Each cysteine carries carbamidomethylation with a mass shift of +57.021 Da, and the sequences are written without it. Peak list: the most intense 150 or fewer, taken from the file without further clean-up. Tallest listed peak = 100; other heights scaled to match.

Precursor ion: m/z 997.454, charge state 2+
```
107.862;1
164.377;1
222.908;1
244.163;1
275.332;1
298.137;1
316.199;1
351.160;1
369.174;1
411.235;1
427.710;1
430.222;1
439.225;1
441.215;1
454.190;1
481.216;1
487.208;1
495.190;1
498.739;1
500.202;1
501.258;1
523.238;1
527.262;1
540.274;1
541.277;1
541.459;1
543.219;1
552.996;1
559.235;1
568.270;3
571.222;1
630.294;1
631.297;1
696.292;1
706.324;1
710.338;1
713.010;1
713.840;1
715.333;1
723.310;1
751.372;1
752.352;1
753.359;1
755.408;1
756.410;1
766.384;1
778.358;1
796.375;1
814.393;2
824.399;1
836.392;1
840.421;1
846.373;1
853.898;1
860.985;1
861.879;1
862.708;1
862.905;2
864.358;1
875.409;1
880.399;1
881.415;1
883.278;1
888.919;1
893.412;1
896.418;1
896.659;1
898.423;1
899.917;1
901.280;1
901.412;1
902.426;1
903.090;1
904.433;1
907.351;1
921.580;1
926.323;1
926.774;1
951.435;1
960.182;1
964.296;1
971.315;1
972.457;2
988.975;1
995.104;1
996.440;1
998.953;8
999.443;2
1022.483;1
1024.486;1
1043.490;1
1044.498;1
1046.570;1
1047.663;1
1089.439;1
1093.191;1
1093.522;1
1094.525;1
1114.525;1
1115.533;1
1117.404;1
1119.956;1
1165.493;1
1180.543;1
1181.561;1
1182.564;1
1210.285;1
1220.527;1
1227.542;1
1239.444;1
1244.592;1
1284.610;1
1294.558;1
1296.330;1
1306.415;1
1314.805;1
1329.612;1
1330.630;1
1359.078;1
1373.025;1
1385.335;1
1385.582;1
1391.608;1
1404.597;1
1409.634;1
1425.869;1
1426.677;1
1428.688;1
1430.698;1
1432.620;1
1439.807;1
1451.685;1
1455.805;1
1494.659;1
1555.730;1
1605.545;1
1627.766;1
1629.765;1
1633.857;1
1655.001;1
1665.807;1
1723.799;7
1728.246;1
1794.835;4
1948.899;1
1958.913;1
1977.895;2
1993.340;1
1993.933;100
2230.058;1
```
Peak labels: 244.163 [y2]; 430.222 [y4]; 501.258 [y5]; 814.393 [y8]; 901.412 [y9]; 972.457 [y10]; 1043.490 [y11]; 1114.525 [y12]; 1329.612 [y14]; 1426.677 [y15]; 713.840 [y15++]; 1555.730 [y16]; 778.358 [y16++]; 1723.799 [y18]; 1794.835 [y19]; 439.225 [b5]; 568.270 [b6]; 752.352 [b8]; 880.399 [b9]; 951.435 [b10]; 1022.483 [b11]; 1093.522 [b12]; 1180.543 [b13]; 796.375 [y8-H2O]; 1409.634 [y15-NH3]; 853.898 [y18-NH3++]; 888.919 [y19-H2O++]; 351.160 [b4-NH3]; 411.235 [a5]; 540.274 [a6]; 1993.933 [precursor]; 541.277 [a6 isotope]; 753.359 [b8 isotope]; 1094.525 [b12 isotope]; 1115.533 [y12 isotope]
Candidate: AQAPAEPSQAAASPSEADAPK [fairly confident, 90%]
Mods: none
Calculated monoisotopic mass: 1992.9389 Da
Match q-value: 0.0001
Source protein: Eukaryotic translation initiation factor 3 subunit A (TIF32, A0A9W4UKF9)
Residues: 947-967
Taxon: Periconia digitata
Order not shown by the fragments: A1-Q2, P4-A5, P14-E16, D18-A19, P20-K21

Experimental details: The sample under study is from Periconia digitata. Sample details: strain: Y3 (CNCM I-4278); material: mycelium. The sample was digested using trypsin. MS used: timsTOF Pro.